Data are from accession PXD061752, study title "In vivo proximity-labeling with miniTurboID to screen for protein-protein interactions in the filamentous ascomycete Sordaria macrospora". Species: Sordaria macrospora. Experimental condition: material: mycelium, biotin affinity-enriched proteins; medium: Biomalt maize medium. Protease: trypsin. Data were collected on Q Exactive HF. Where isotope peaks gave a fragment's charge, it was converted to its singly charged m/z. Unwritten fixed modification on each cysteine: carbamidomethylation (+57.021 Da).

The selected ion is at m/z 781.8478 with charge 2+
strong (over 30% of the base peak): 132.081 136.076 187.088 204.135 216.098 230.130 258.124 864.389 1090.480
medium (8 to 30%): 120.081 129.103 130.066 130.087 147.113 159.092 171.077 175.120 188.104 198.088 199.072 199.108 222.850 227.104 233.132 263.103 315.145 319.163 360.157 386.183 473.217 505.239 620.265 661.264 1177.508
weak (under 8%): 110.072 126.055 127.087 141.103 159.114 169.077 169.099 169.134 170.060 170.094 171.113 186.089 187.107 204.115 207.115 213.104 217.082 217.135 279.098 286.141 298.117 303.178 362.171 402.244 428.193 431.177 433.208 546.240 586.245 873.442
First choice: AWQSPEPFDWDGK [0.99]
Elemental formula: C73H95N17O22
Share of listed intensity explained: 65%
Cleavages seen: 9 of 12
Protein: Luciferase-like domain-containing protein (SMACR_04110, A0A8S8ZDT1)
Measured neutral mass: 1561.681 Da
Peak identities: F immonium (120.081); y(1)-H2O (129.103); y(1)-NH3 (130.087); y(1) (147.113); W immonium (159.092); y(2)-NH3 (187.107); internal QS-CO (188.104); internal QS-H2O (198.088); internal PE-CO (199.108); y(2) (204.135); internal QS (216.098); internal PE (227.104); a(2) (230.130); b(2) (258.124); internal FD (263.103); internal WQ (315.145); y(3) (319.163); internal PFD (360.157); b(3) (386.183); b(4) (473.217); y(4) (505.239); internal PFDW (546.240); y(5) (620.265); internal PFDWD (661.264); y(7) (864.389); y(9) (1090.480); y(10) (1177.508)